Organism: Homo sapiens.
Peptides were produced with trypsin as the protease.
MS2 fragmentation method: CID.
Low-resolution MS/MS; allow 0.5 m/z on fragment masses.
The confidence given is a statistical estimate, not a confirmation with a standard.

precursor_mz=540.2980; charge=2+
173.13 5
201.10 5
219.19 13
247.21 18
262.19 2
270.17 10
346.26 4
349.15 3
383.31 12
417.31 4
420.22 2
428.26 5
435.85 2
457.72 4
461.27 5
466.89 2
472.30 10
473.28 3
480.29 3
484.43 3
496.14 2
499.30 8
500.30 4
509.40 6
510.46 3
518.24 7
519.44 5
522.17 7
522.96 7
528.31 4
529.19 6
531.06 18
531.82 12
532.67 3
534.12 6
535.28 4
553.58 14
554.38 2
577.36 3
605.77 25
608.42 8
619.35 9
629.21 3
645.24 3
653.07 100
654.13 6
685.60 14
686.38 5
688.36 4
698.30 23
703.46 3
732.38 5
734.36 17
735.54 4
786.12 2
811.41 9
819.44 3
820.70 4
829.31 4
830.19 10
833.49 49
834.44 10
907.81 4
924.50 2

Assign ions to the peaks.
262.19 = y2 +SR, 472.30 = y4 +PL, 619.35 = y5 +F, 734.36 = y6 +D, 833.49 = y7 +V, 247.21 = b2 +FV, 346.26 = b3 +V, 461.27 = b4 +D, 608.42 = b5 +F, 219.19 = a2, 473.28 = y4 iso1, 735.54 = y6 iso1, 834.44 = y7 iso1

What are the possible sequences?
FVVDFPLSR, 99%

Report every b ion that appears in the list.
b2, b3, b4 and b5.

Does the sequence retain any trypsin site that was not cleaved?
No missed sites.

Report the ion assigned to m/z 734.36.
For m/z 734.36, the assignment is y6: the last 6 residues (DFPLSR), charge 1+.

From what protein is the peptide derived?
Inter-alpha-trypsin inhibitor heavy chain H5 (ITIH5, Q86UX2), residues 684 to 692.